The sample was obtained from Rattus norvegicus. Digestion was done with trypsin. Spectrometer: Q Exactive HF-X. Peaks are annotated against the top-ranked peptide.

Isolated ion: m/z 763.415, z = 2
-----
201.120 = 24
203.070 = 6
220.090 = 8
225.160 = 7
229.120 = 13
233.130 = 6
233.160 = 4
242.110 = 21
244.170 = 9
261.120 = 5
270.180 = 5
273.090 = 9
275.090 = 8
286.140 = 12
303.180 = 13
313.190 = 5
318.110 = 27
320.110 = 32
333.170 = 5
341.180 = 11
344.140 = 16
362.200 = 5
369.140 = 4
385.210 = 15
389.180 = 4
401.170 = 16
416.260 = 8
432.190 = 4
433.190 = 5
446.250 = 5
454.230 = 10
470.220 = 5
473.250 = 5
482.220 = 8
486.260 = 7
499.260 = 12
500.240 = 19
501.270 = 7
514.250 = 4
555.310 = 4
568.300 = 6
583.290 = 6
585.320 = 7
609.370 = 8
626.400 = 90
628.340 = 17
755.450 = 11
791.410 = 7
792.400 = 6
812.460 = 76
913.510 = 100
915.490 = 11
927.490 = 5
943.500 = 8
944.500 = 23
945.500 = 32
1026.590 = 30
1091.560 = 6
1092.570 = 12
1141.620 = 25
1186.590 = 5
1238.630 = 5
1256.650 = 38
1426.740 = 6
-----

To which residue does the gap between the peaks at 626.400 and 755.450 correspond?
Between the peaks lies a gap of 129.050, matching glutamate (E), for which the residue mass is 129.043.

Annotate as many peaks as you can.
303.180 -> y2 +QR, 416.260 -> y3 +I, 626.400 -> y5 +PL, 755.450 -> y6 +E, 812.460 -> y7 +G, 913.510 -> y8 +T, 1026.590 -> y9 +L, 1141.620 -> y10 +D, 1256.650 -> y11 +D, 1426.740 -> y13 +GI, 270.180 -> b3 +VGI, 385.210 -> b4 +D, 500.240 -> b5 +D, 609.370 -> y5-NH3, 1238.630 -> y11-H2O, 482.220 -> b5-H2O, 1092.570 -> b11-H2O, 229.120 -> int(ID), 286.140 -> int(GID), 401.170 -> int(GIDD)

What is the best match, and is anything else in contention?
- VGIDDLTGEPLIQR (99%)

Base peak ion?
Ion y8 is the peak at m/z 913.510: the last 8 residues (TGEPLIQR), charge 1+.

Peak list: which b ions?
b3, b4 and b5.

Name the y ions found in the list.
y2, y3, y5, y6, y7, y8, y9, y10, y11 and y13.

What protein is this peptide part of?
GTP:AMP phosphotransferase AK3, mitochondrial (Ak3, P29411), residues 148 to 161.